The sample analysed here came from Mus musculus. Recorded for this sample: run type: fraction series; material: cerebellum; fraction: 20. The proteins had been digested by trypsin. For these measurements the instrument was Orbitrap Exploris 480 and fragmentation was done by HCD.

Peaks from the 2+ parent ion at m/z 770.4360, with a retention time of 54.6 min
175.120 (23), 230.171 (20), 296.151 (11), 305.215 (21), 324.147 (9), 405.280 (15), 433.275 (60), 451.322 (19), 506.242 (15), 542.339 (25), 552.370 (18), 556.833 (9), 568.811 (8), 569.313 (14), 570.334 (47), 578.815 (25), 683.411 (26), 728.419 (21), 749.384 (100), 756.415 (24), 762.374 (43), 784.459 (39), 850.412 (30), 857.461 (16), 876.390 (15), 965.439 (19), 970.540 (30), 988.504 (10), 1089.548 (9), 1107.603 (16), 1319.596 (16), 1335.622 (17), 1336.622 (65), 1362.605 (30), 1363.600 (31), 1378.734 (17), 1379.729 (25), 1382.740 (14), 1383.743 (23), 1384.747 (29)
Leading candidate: (tmtpro)-QHWTMTK(tmtpro) (secure, 99%)
Molecular formula: C57[13C]14H112N14[15N]4O17S
Monoisotopic mass: 1538.8525 Da
Precursor mass error: +3.2 ppm
Bond coverage: 6 of 6
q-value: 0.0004
Species: Mus musculus
Measured neutral mass: 1538.857 Da
Order taken from the database: none
Ion assignments: 433.275 -> b1, 570.334 -> b2, 784.459 -> y4, 970.540 -> y5, 683.411 -> y3, 542.339 -> a2, 756.415 -> b3, 305.215 -> whole tag, 728.419 -> a3, 451.322 -> y1, 552.370 -> y2, 857.461 -> b4, 1107.603 -> y6, 405.280 -> a1, 988.504 -> b5, 1089.548 -> b6